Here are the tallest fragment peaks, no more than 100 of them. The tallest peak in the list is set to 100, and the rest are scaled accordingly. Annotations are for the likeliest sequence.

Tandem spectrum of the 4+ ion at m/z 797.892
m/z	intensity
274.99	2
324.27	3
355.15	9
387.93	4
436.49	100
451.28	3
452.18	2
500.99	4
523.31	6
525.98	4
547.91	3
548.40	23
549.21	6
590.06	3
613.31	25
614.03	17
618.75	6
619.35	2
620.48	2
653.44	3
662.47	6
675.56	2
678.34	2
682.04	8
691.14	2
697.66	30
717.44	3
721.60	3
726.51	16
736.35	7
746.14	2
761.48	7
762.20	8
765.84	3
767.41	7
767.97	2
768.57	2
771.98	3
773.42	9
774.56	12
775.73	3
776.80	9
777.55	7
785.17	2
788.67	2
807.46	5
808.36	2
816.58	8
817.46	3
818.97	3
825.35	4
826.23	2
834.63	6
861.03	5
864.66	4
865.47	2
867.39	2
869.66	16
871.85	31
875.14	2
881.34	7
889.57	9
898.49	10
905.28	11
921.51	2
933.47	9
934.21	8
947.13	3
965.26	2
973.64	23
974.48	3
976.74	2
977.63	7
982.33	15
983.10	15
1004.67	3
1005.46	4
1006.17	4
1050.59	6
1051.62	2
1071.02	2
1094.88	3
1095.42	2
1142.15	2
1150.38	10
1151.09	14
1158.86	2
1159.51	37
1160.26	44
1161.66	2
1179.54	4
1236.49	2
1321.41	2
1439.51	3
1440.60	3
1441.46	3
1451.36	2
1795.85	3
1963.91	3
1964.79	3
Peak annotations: 548.40 (y2 +PK(tmtpro)); 774.56 (y4 +PE); 387.93 (y4 2+); 871.85 (y5 +P); 436.49 (y5 2+); 500.99 (y6 2+ +E); 613.31 (y8 2+ +PQ); 697.66 (y10 2+ +PA); 761.48 (y11 2+ +Q); 818.97 (y12 2+ +D); 869.66 (y13 2+ +T); 905.28 (y14 2+ +A); 933.47 (y15 2+ +G); 736.35 (b4); 807.46 (b5 +A); 864.66 (b6 +G); 921.51 (b7 +G); 1050.59 (b8 +E); 1179.54 (b9 +E); 726.51 (b13 2+); 776.80 (b14 2+ +T); 834.63 (b15 2+ +D); 1795.85 (b16 +Q); 898.49 (b16 2+); 947.13 (b17 2+ +P); 1963.91 (b18 +A); 982.33 (b18 2+); 1159.51 (b21 2+ +PQE); 1321.41 (b24 2+ +PPE); 1161.66 (b9-H2O); 717.44 (b13-H2O 2+); 767.97 (b14-H2O 2+); 889.57 (b16-H2O 2+); 973.64 (b18-H2O 2+); 549.21 (y2 M+1); 775.73 (y4 M+1); 808.36 (b5 M+1); 865.47 (b6 M+1); 1051.62 (b8 M+1); 1964.79 (b18 M+1)
Assignment: (tmtpro)-SSQEAGGEEGSGATDQPAPQEPPEPK(tmtpro) [almost certain]
Intensity explained: 60%; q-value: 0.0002; Source protein: Cyclic nucleotide-gated channel beta-1 (Cngb1, E1AZ71); Residues: 1233-1258; Organism: Mus musculus; Order taken from the database: S1-E4, G10-S11, P19-Q20, P23-E24, P25-K26

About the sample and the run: The sample analysed here came from Mus musculus. Half retinas extracted in methanol:acetonitrile:water, protein pellets resolubilized, reduced, alkylated, trypsin digested, C18 cleaned, TMTpro 16-plex labelled with pooled carrier; nanoLC 180 min on Orbitrap Eclipse with FAIMS, SPS MS3 real-time search, positive mode. Recorded for this sample: material: retina; mixed conditions: nine mouse strains at 4, 12 and 18 months, both sexes, plus pooled carrier channel. Digest: trypsin. Peptides were fragmented with CID and the spectra were recorded on Orbitrap Eclipse. Fragment m/z values are accurate only to about 0.5.